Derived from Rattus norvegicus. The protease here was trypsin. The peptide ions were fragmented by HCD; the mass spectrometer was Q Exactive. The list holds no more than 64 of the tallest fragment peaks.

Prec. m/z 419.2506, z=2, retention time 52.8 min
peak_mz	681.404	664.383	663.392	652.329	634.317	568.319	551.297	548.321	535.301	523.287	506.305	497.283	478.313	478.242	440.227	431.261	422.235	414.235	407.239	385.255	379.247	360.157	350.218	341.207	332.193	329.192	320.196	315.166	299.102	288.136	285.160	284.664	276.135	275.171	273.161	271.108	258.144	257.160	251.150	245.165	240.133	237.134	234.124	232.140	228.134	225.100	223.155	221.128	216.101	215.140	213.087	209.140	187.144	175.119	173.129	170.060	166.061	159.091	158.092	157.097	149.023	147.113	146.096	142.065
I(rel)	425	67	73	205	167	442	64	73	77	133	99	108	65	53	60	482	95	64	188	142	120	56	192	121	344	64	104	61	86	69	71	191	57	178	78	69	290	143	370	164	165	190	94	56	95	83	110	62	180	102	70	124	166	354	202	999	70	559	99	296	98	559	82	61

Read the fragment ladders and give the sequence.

The precursor ion at m/z 419.2506 carries charge 2+, so its neutral mass is 836.487 Da.

y ladder, read from the C-terminal end, beginning with water plus a proton (19.018):
y1 147.113: +128.095 = K
y2 275.171: +128.058 = Q
y3 332.193: +57.022 = G
y4 431.261: +99.068 = V
y5 568.319: +137.058 = H
y6 681.404: +113.085 = L/I
Step from the final y ion to the whole peptide (MH+): 156.09 = a gap (could be R, or G + V, in either order)

b series, read from the N-terminus, beginning at a proton (1.007):
b? 157.097: +156.090 = a gap (could be R, or G + V, in either order)
b? 407.239: +250.142 = a gap (could be H + L/I, in either order)
b? 506.305: +99.066 = V
Taking water and the last b ion from MH+ leaves 313.18 = a gap of unknown composition

Sequence with mass gaps: [gap 156.090]LHVGQK. I and L are not distinguished.

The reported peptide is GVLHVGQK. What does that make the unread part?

GV accounts for the 156.090 gap (calc. 156.090).
Whole peptide: calculated 836.487 Da, measured 836.487.

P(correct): 99%
Marked peaks:
y1 147.11
b2 157.10
y2-H2O 257.16
y2-NH3 258.14
b6-H2O 2+ 273.16
y2 275.17
y5 2+ 284.66
y3-NH3 315.17
y3 332.19
y6 2+ 341.21
internal VLH 350.22
a4 379.25
b4 407.24
y4-NH3 414.24
y4 431.26
a5 478.31
b5 506.31
y5-NH3 551.30
y5 568.32
y6-NH3 664.38
y6 681.40